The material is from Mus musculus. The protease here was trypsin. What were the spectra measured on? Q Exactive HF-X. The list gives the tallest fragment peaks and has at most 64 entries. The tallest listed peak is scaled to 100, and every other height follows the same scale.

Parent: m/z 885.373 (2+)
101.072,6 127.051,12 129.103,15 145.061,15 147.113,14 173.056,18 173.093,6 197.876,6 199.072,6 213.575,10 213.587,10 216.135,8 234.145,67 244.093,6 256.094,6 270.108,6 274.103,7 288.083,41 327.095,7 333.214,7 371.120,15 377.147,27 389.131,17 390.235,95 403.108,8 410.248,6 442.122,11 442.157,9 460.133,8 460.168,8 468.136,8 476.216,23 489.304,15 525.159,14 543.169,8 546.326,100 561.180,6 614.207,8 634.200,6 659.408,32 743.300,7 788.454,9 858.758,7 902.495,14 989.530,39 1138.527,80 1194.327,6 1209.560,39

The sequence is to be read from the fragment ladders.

In neutral form, the 2+ precursor at m/z 885.373 has a mass of 1768.731 Da.

y ions in order from the C-terminus, measured from water plus a proton (19.018):
y1 147.113: +128.095 = K
y2 234.145: +87.032 = S
y3 333.214: +99.069 = V
y4 390.235: +57.021 = G
y5 489.304: +99.069 = V
y6 546.326: +57.022 = G
y7 659.408: +113.082 = L/I
y8 788.454: +129.046 = E
y9 902.495: +114.041 = N
y10 989.530: +87.035 = S
y11 1138.527: +148.997 = C(+45.99)
y12 1209.560: +71.033 = A
Beyond the last y ion, up to the whole peptide (MH+): 560.18 = residues left unassigned

Beginning at a proton (1.007), read the b ions from the N-terminus:
b2 173.056: +172.049 = a gap consistent with D + G
b3 288.083: +115.027 = perhaps D
b5 460.133: +172.050 = a gap consistent with D + G
b6 561.180: +101.047 = T

From these steps alone: [172.049 Da][115.027 Da][172.050 Da]TAC(mmts)SNELGVGVSK. Leu and Ile weigh the same, so both are written L.

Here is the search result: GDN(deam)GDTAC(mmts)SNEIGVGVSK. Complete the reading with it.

172.049: GD, 172.048 by calculation
115.027: N(deam), 115.027 by calculation
172.050: GD, 172.048 by calculation
Its calculated mass is 1768.724 Da, and the precursor gives 1768.731.

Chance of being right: 98%
Peak identities:
mz,ion
129.10,y1-H2O
145.06,a2
147.11,y1
173.06,b2
173.09,internal TA
216.14,y2-H2O
234.15,y2
244.09,internal NE
256.09,internal GDT-H2O
274.10,internal GDT
288.08,b3
327.10,b4-H2O
333.21,y3
389.13,internal N(deam)GDT
390.24,y4
403.11,internal DN(deam)GD
442.12,b5-H2O
460.13,b5
489.30,y5
543.17,b6-H2O
546.33,y6
561.18,b6
614.21,b7-H2O
659.41,y7
788.45,y8
902.50,y9
989.53,y10
1138.53,y11
1209.56,y12